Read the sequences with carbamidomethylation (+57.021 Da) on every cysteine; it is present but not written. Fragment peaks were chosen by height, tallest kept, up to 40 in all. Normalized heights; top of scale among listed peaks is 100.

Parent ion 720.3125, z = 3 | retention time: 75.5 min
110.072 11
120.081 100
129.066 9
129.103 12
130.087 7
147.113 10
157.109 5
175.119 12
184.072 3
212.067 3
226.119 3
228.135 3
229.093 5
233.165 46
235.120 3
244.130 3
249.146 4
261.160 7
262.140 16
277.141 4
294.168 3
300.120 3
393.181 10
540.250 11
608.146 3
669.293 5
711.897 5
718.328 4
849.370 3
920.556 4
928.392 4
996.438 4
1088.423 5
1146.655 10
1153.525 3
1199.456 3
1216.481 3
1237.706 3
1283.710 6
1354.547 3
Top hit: FLNNSTEHQCMQEFMDK (90%)
Error: +11.0 ppm; Bond coverage: 9 of 16; Protein's organism: Mus musculus; Order not shown by the fragments: F1-L2, N3-H8, M11-Q12
Peaks accounted for:
110.07: H immonium
120.08: F immonium
129.10: y1-H2O
130.09: y1-NH3
147.11: y1
228.14: internal LN
229.09: internal NN
233.17: a2
244.13: y2-H2O
261.16: b2
262.14: y2
393.18: y3
540.25: y4
669.29: y5
928.39: y7
1088.42: y8
1199.46: y9-NH3
1216.48: y9

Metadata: In terms of species, the sample is from Mus musculus. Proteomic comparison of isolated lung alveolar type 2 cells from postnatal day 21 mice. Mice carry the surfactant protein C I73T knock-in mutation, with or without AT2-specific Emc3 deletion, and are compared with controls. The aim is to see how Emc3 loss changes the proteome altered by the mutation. Sample details: strain: C57BL/6J; material: isolated lung alveolar type 2 cells; genotype: Sftpc I73T knock-in (I73T/CreERT). enzyme=trypsin. Instrument = Q Exactive HF; fragmentation = HCD.